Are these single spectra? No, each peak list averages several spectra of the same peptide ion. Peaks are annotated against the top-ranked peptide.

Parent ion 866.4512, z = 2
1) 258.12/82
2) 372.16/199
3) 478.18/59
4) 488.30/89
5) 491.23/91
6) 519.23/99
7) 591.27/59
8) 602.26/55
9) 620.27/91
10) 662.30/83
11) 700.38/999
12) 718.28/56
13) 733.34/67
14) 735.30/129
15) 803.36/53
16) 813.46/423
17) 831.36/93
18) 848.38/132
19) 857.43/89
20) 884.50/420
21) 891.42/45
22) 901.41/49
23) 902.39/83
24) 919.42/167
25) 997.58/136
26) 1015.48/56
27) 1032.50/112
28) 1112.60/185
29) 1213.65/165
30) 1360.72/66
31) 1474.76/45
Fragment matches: y4 (488.30), y6 +PN(deam) (700.38), y7 +L (813.46), y8 +A (884.50), y9 +L (997.58), y10 +D (1112.60), y11 +T (1213.65), y12 +F (1360.72), y13 +N (1474.76), b2 +AW (258.12), b3 +N (372.16), b4 +F (519.23), b5 +T (620.27), b6 +D (735.30), b7 +L (848.38), b8 +A (919.42), b9 +L (1032.50), b5-H2O (602.26), b7-NH3 (831.36), b8-H2O (901.41), b8-NH3 (902.39), b9-NH3 (1015.48), a4 (491.23), a8 (891.42), parent-H2O++ (857.43), internal NFTD (478.18)
Rank 1: AWNFTDLALPN(deam)DLIK (0.99)
Elemental formula: C81H122N18O24

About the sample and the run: Biological source: Zea mays. For these spectra the fragmentation method was CID.